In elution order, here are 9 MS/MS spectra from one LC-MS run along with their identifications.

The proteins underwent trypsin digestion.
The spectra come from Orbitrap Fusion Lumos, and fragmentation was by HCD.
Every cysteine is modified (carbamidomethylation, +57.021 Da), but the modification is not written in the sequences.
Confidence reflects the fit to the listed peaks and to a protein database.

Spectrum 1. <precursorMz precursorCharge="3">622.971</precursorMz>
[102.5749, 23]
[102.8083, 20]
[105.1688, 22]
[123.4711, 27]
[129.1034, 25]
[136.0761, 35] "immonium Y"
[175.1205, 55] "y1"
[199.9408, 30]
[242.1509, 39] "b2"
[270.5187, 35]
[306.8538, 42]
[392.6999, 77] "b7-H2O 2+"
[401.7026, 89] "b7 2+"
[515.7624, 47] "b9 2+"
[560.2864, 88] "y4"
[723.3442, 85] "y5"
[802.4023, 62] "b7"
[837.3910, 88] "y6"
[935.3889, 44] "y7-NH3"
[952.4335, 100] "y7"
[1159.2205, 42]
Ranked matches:
1. IQHHASQIDNYQEQR [0.90]
PTMs: none; Share of listed intensity explained: 75%

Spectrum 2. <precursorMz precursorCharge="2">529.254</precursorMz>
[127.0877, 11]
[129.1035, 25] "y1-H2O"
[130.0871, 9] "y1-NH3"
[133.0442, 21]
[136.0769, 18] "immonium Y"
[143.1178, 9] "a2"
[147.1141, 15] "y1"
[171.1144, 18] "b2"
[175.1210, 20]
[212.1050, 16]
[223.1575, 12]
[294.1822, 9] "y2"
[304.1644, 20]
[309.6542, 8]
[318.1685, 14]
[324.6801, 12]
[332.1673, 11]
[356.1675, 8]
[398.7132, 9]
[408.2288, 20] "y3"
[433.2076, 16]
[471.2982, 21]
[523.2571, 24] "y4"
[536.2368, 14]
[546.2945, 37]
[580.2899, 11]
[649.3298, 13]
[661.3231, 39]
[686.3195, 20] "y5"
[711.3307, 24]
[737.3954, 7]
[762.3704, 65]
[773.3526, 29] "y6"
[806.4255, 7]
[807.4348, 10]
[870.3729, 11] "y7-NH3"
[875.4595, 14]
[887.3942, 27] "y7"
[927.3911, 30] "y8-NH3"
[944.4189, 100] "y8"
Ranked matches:
1. IGNSYDNFK [0.99]
PTMs: none; Share of listed intensity explained: 45%
Likely also present: NKHEAMITDLEER (3+, m/z 529.26): y1 175.1210, y2 304.1644, y3 433.2076, y4 546.2945, b5 580.2899, y5 661.3231, b6 711.3307, y6 762.3704, y7 875.4595

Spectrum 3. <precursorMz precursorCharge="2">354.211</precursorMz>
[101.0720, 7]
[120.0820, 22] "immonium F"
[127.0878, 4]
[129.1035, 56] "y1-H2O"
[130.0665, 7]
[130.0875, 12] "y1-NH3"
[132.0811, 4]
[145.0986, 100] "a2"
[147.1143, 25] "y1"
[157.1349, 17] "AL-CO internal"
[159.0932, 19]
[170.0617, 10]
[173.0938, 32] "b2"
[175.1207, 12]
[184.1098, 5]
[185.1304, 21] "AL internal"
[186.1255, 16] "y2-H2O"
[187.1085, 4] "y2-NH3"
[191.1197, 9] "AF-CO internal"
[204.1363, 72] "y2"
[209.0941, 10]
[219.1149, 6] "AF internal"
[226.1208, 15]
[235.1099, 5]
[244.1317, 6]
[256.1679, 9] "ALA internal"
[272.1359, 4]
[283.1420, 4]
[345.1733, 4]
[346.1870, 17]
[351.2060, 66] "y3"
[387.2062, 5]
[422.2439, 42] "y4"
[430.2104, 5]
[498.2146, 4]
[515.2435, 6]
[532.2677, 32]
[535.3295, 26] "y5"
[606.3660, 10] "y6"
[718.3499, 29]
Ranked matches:
1. TALAFGK [0.99]
PTMs: none; Share of listed intensity explained: 72%

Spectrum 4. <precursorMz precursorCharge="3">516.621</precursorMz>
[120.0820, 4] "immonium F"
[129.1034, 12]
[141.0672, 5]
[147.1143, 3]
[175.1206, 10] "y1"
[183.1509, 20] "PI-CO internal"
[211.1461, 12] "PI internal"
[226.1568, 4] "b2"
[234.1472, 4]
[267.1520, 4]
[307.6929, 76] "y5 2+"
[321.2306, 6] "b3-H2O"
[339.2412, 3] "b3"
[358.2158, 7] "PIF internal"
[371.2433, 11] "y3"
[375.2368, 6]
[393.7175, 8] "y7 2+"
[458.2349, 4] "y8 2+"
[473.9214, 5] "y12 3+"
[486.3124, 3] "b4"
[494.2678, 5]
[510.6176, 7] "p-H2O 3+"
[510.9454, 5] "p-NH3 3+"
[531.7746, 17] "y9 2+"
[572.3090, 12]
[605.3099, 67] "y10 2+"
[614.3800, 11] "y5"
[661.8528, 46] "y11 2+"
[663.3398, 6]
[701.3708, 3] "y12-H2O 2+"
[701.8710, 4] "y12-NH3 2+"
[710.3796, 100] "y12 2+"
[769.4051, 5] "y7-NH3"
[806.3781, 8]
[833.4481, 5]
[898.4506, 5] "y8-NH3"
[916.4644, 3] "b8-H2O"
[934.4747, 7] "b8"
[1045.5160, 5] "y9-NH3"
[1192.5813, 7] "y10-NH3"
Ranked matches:
1. KPIFFEGDSRPVR [0.99]
PTMs: none; Share of listed intensity explained: 87%

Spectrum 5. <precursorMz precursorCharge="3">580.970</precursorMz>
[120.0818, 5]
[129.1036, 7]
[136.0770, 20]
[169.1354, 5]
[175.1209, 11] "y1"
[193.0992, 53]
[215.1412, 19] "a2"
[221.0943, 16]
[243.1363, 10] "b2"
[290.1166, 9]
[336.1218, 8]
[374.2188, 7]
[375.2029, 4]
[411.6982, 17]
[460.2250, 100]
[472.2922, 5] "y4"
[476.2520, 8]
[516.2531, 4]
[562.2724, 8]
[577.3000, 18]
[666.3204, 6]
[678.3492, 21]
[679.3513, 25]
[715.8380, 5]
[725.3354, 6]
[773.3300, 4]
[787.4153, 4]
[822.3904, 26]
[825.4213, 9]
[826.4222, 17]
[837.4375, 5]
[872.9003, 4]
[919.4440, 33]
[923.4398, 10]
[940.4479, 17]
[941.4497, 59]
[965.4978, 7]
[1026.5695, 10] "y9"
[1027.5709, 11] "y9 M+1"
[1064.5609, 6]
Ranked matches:
1. IENDDKPENTLTVPR [0.90]
PTMs: none; Share of listed intensity explained: 11%

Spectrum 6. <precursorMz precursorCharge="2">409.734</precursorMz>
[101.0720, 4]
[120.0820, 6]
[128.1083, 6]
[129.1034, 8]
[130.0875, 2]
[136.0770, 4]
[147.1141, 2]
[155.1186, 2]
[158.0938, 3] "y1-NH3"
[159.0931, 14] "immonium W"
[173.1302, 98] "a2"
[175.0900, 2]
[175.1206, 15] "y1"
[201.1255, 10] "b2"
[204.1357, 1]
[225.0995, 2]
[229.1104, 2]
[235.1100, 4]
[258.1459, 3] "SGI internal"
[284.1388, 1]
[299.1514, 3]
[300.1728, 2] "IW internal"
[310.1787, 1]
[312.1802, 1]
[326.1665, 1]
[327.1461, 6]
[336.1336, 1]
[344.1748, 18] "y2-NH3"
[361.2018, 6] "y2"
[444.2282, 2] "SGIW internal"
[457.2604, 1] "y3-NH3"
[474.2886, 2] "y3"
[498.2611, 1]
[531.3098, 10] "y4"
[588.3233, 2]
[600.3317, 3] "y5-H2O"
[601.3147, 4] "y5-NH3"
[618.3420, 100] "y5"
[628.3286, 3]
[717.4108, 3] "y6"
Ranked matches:
1. TVSGIWR [0.99]
PTMs: none; Share of listed intensity explained: 82%

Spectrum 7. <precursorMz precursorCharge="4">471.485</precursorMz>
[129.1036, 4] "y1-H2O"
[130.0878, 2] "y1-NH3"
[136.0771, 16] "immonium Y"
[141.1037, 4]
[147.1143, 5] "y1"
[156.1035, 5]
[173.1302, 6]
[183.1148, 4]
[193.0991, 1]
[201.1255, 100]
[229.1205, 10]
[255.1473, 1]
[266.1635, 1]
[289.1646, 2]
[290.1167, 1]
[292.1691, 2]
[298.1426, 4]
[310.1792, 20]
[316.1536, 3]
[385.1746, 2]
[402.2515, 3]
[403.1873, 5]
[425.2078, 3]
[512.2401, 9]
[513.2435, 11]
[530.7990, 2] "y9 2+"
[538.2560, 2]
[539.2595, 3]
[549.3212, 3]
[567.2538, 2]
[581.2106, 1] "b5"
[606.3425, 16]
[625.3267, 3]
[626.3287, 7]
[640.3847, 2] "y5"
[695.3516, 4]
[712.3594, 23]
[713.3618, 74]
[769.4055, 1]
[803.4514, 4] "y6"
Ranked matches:
1. MDGYNLESGLYEVHKK [0.90]
PTMs: none; Share of listed intensity explained: 10%

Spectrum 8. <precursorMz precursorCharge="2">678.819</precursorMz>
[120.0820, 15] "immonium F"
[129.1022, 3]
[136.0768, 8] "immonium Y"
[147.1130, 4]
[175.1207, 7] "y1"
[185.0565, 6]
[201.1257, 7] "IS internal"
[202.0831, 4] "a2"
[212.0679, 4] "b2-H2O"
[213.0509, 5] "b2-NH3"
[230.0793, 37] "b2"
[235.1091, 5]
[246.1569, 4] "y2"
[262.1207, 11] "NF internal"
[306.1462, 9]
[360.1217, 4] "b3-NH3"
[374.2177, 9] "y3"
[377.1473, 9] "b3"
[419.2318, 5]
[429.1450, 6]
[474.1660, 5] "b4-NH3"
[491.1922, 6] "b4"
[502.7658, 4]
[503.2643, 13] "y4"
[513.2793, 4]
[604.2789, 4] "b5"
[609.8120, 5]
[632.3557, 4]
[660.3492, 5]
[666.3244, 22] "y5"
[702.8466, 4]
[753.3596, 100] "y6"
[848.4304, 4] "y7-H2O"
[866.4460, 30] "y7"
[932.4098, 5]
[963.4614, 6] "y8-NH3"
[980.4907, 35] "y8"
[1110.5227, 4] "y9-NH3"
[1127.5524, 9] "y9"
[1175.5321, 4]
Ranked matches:
1. DNFNISYEQAR [0.99]
PTMs: none; Share of listed intensity explained: 83%

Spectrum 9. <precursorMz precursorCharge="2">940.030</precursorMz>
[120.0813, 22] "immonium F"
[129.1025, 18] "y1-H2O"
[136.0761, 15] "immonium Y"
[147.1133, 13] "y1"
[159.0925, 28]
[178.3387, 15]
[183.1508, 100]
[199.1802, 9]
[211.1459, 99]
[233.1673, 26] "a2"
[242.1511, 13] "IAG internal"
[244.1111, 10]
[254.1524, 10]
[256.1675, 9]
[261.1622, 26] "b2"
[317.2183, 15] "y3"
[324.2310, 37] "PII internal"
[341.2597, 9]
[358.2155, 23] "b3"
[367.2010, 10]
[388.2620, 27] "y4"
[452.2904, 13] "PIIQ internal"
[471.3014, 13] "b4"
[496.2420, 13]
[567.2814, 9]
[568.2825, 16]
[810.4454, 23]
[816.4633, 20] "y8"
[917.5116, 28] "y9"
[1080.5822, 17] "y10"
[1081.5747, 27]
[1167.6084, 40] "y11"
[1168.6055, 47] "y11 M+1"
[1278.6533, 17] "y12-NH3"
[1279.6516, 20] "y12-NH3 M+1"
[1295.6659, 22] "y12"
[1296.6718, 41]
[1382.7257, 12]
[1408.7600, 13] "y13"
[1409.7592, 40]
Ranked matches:
1. LFPIIQSYTNNSIAGLK [0.99]
PTMs: none; Share of listed intensity explained: 50%